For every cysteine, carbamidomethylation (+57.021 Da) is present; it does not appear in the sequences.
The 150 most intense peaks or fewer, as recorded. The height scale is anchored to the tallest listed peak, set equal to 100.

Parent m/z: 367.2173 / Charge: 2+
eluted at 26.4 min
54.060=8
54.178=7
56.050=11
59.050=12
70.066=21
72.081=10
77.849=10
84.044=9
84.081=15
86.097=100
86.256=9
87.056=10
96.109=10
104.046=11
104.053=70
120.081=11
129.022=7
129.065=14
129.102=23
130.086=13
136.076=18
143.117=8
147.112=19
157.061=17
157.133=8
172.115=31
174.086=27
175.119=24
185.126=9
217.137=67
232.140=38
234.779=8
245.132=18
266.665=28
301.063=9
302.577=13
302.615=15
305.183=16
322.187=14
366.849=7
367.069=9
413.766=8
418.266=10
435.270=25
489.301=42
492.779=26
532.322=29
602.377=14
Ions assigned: 147.112 is y1 +K, 305.183 is y3 +GT, 418.266 is y4 +L, 489.301 is y5 +A, 602.377 is y6 +L, 245.132 is b2 +ML, 129.102 is y1-H2O, 130.086 is y1-NH3, 217.137 is a2, 84.081 is immonium K-NH3, 86.097 is immonium L/I, 104.053 is immonium M
Sequences that fit:
* MLALGTK, 98%
Monoisotopic mass: 732.4204 Da; Bond coverage: 5 of 6; Order taken from the database: G5-T6

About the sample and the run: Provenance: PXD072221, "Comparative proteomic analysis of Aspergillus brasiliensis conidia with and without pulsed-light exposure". The sample under study is from Aspergillus brasiliensis CBS 101740. Conditions of this sample: strain: CBS 101740; material: conidia; treatment: untreated control; dose: 0 J/cm2. Peptides were generated by digestion with trypsin. Instrument | Q Exactive HF.